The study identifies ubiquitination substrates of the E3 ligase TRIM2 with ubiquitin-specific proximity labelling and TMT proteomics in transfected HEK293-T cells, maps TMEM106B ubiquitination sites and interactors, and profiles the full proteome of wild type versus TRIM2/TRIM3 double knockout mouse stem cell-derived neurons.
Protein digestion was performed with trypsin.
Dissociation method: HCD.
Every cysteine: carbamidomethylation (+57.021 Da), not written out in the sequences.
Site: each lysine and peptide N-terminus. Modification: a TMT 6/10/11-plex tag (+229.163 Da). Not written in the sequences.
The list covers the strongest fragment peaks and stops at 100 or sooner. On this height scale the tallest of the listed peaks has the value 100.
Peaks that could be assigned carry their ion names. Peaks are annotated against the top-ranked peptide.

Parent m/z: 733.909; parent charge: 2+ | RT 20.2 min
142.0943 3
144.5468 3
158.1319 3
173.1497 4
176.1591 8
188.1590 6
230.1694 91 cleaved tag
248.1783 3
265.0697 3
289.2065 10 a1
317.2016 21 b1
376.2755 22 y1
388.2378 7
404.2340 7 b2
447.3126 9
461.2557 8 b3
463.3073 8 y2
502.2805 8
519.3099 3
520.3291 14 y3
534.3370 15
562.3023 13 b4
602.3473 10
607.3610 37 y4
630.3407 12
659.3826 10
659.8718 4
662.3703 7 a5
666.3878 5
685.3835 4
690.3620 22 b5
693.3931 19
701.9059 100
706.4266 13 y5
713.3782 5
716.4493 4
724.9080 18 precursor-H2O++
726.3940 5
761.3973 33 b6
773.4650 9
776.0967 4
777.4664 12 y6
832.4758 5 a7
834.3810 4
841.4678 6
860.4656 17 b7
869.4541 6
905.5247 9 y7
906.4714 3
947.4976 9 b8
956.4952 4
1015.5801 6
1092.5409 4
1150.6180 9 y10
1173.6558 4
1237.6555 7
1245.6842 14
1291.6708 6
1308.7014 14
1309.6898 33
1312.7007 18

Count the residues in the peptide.
11 amino acid residues.

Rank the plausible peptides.
SSGTQAVSGSK
Assignment confidence: probable

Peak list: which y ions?
y1, y2, y3, y4, y5, y6, y7 and y10.

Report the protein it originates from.
Methylosome protein WDR77 (WDR77, Q9BQA1, Homo sapiens), residues 135 to 145 (shared; other genes: 1).